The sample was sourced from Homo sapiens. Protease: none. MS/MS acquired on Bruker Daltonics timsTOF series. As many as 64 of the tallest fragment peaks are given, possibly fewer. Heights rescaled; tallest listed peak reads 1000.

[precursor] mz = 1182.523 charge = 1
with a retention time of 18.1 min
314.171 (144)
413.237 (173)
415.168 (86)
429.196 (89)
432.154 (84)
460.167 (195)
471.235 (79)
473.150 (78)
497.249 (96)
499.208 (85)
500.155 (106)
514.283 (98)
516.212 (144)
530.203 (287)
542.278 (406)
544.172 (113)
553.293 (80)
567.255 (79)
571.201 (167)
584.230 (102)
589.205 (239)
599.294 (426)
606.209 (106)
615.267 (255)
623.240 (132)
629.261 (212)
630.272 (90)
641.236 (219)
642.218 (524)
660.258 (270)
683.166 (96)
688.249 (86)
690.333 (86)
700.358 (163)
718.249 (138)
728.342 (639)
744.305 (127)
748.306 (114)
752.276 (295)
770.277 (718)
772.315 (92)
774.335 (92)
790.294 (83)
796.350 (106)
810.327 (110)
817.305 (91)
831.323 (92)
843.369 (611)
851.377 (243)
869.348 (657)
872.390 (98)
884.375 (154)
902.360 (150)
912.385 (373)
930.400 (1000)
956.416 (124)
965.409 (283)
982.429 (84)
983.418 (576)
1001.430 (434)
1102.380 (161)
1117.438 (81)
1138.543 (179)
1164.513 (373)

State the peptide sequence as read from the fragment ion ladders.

Precursor record: m/z 1182.523 | charge 1+ | neutral mass 1181.516 Da.

Take water plus a proton (19.018) as the start and read the y series from the C-terminus:
y? 641.236: +622.218 = a gap that this step does not resolve
y? 770.277: +129.041 = E
y? 869.348: +99.071 = V
y? 982.429: +113.081 = L/I
MH+ exceeds the last y ion by 200.09, corresponding to a gap consistent with A + E

b ladder, read from the N-terminal end, beginning with a proton (1.007):
b? 314.171: +313.164 = a gap that this step does not resolve
b? 413.237: +99.066 = V
b? 542.278: +129.041 = E
b? 599.294: +57.016 = G
b? 728.342: +129.048 = E
b? 843.369: +115.027 = D
b? 930.400: +87.031 = S
b? 1001.430: +71.030 = A
MH+ minus water minus the last b ion: 163.08 = Y

That gives [200.09 Da]LVEGEDSAY; these steps do not settle the rest. Any L could be I.

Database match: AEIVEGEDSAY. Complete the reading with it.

200.09 Da is AE, whose residues add up to 200.080.
Its calculated mass is 1181.509 Da, and the precursor gives 1181.516.

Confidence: 0.90
Peaks accounted for: 930.400: b9, 770.277: y7, 869.348: y8, 728.342: b7, 843.369: b8, 983.418: b10-H2O, 1001.430: b10, 599.294: b6, 542.278: b5, 912.385: b9-H2O, 752.276: y7-H2O, 641.236: y6, 413.237: b4, 314.171: b3, 514.283: a5, 982.429: y9, 471.235: int. EIVE